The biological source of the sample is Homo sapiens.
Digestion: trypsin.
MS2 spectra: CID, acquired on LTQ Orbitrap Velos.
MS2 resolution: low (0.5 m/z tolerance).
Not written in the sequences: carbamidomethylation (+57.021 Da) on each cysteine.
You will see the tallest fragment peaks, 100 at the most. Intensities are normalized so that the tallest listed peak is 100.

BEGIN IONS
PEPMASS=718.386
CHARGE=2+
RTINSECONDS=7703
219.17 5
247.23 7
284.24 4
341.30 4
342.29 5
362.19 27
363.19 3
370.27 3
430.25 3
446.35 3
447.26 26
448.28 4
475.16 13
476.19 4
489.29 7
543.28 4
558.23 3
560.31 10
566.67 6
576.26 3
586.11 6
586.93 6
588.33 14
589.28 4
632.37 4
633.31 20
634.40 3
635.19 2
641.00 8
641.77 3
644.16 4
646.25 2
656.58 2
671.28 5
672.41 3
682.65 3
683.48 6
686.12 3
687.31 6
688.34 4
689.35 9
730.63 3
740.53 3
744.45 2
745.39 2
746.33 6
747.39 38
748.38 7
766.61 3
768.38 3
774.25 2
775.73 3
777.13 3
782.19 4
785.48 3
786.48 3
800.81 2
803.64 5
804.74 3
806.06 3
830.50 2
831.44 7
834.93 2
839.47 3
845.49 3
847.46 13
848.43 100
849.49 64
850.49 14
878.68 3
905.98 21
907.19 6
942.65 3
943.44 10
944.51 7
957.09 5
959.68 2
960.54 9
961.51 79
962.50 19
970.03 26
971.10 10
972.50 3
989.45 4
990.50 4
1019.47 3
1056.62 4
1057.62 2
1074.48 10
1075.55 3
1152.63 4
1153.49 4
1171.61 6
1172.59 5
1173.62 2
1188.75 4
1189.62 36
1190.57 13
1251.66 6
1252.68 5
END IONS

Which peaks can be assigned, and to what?
y2+	284.24
y3+	447.26
y4+	633.31
y5+	747.39
y6+	848.43
y7+	961.51
y8+	1074.48
y9+	1189.62
b2+	247.23
b3+	362.19
b4+	475.16
b5+	588.33
b6+	689.35
b8+	989.45
b9+	1152.63
b10+	1251.66
y3-NH3+	430.25
y6-H2O+	830.50
y6-NH3+	831.44
y7-H2O+	943.44
y8-H2O+	1056.62
y9-H2O+	1171.61
b6-H2O+	671.28
b7-H2O+	785.48
b8-NH3+	972.50
a2+	219.17
a5+	560.31
b3+ isotope	363.19
y3+ isotope	448.28
b4+ isotope	476.19
b5+ isotope	589.28
y4+ isotope	634.40
b6-H2O+ isotope	672.41
y5+ isotope	748.38
y6+ isotope	849.49
y7+ isotope	962.50
y8+ isotope	1075.55
y9+ isotope	1190.57
b10+ isotope	1252.68

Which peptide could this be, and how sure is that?
FVDILTNWYVR[+10.0083] [0.99]